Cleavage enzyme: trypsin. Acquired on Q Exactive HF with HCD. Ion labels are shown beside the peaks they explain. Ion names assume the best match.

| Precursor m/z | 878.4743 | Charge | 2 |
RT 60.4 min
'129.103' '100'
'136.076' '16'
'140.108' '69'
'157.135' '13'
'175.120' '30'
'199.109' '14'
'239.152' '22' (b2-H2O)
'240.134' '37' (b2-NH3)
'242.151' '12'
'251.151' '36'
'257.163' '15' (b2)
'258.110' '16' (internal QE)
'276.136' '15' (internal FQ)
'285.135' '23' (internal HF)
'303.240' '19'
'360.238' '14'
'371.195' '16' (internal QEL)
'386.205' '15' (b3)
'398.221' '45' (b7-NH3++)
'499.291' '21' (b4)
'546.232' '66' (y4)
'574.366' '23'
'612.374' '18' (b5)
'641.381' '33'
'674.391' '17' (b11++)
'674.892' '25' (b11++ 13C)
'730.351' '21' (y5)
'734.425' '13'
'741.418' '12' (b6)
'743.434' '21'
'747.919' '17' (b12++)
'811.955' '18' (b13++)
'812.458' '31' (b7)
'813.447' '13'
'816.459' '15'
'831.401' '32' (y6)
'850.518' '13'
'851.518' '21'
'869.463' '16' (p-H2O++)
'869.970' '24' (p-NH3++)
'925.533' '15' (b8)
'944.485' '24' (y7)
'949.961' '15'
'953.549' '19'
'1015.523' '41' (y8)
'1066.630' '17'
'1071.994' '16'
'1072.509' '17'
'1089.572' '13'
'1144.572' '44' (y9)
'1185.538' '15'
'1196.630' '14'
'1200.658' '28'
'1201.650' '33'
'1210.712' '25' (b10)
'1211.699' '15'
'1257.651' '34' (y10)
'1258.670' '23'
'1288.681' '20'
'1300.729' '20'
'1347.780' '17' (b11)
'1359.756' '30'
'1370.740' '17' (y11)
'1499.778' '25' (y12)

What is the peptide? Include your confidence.
KQELLEALTK[+56.0262]HFQD (fairly confident, 90%)

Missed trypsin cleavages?
Missed sites: 1, after K1.

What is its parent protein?
X-ray repair cross-complementing protein 6 (XRCC6, P12956), residues 596 to 609.

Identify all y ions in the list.
y4, y5, y6, y7, y8, y9, y10, y11 and y12.

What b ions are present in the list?
b2, b3, b4, b5, b6, b7, b8, b10, b11, b12 and b13.